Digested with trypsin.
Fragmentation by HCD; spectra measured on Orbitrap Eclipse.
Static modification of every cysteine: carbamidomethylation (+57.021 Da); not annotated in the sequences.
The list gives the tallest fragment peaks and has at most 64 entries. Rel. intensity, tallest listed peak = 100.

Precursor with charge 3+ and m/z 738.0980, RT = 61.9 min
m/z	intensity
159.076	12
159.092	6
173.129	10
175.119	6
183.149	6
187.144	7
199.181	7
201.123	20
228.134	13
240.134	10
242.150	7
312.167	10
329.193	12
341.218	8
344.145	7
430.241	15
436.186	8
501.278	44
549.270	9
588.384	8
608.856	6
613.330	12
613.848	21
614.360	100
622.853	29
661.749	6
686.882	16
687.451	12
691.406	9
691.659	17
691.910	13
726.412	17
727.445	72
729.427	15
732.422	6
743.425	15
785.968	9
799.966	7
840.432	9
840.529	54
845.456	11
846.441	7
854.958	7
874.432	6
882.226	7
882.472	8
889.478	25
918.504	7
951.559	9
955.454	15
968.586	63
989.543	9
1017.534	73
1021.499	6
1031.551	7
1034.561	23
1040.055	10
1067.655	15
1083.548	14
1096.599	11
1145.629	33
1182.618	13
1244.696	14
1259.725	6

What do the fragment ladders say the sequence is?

Precursor m/z = 738.0980, charge = 3+, neutral mass = 2211.272 Da.

Stepping through the y ions from the C-terminus, beginning from water plus a proton (19.018):
y1 175.119: +156.101 = R
y3 329.193: +154.074 = a gap consistent with G + P
y4 430.241: +101.048 = T
y5 501.278: +71.037 = A
y6 614.360: +113.082 = L/I
y7 727.445: +113.085 = L/I
y8 840.529: +113.084 = L/I
y9 968.586: +128.057 = Q
y10 1067.655: +99.069 = V
From the final y ion to the full peptide (MH+): 1144.62 = a gap that this step does not resolve

b ladder (N-terminus first), start = proton (1.007):
b? 344.145: +343.138 = a gap that this step does not resolve
b? 613.330: +269.185 = a gap consistent with L/I + R
b? 726.412: +113.082 = L/I
b? 889.478: +163.066 = Y
b? 1017.534: +128.056 = Q
b? 1145.629: +128.095 = K
b? 1244.696: +99.067 = V

The steps fix (343.138 Da)(269.185 Da)LYQKVQLLLAT(154.074 Da)R, where a mass stands for residues that they leave open. Any L could be I.

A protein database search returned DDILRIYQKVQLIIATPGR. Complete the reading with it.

343.138 = DDI (calculated 343.138)
269.185 = LR (calculated 269.185)
154.074 = PG (calculated 154.074)
Total: 2211.274 Da calculated, 2211.272 Da from the precursor.

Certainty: 99%
Peak identities:
mz,ion
175.119,y1
228.134,VQ internal
242.150,QL internal
312.167,y3-NH3
329.193,y3
341.218,VQL internal
344.145,b3
430.241,y4
501.278,y5
613.330,b5
613.848,b10-H2O^2
614.360,y6
622.853,b10^2
686.882,b11^2
726.412,b6
727.445,y7
732.422,precursor-NH3^3
743.425,b12^2
799.966,b13^2
840.529,y8
889.478,b7
951.559,y9-NH3
968.586,y9
989.543,a8
1017.534,b8
1067.655,y10
1145.629,b9
1244.696,b10